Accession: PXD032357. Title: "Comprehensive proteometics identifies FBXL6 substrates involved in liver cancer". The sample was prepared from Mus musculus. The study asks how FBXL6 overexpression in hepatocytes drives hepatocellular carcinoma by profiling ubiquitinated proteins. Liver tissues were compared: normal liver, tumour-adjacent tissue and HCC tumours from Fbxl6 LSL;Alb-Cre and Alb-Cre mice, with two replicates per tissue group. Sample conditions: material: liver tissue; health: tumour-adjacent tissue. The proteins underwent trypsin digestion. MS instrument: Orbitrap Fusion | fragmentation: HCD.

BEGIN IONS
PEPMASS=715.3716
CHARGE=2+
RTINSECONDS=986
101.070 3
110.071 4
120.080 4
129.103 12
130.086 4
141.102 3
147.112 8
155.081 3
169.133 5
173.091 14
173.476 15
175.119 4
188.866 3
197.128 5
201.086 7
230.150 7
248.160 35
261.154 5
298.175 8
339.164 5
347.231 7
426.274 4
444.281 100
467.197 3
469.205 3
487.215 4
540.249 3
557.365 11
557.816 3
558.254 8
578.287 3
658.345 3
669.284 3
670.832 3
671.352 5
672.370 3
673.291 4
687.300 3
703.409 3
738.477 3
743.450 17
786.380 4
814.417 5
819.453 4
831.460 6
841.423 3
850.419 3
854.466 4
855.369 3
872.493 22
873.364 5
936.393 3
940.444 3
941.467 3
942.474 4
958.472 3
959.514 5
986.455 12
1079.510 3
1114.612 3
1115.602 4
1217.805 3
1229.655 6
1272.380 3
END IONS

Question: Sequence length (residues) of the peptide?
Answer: Number of residues: 11.

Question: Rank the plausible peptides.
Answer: AEDK[GG]EWIPVTK
P(correct): 99%
Could also be: none

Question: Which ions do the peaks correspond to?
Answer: y4+ = 444.28 | y2+ = 248.16 | y7+ = 872.49 | y6+ = 743.45 | a2+ = 173.09 | y1-H2O+ = 129.10 | b7+ = 986.46 | y5+ = 557.37 | y1+ = 147.11 | b4+ = 558.25 | int PVT = 298.18 | b2+ = 201.09 | y2-H2O+ = 230.15 | y3+ = 347.23 | y9+ = 1229.66 | int K[GG]EWI = 671.35 | b6+ = 873.36 | int PV = 197.13 | int PV-CO = 169.13 | int EDK[GG] = 487.22 | y7-H2O+ = 854.47 | int DK[GG]EW = 673.29 | y4-H2O+ = 426.27 | y1-NH3+ = 130.09 | y8+ = 1114.61 | b5+ = 687.30 | int EDK[GG]-H2O = 469.21 | b5-H2O+ = 669.28 | b6-H2O+ = 855.37 | b4-H2O+ = 540.25 | y8++ = 557.82

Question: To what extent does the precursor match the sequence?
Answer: The calculated m/z is 715.3697, so the error is +2.6 ppm.

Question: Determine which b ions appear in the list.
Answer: b2, b4, b5, b6 and b7.

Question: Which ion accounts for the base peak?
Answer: That's y4+ at m/z 444.281, in other words the last 4 residues (PVTK), charge 1+.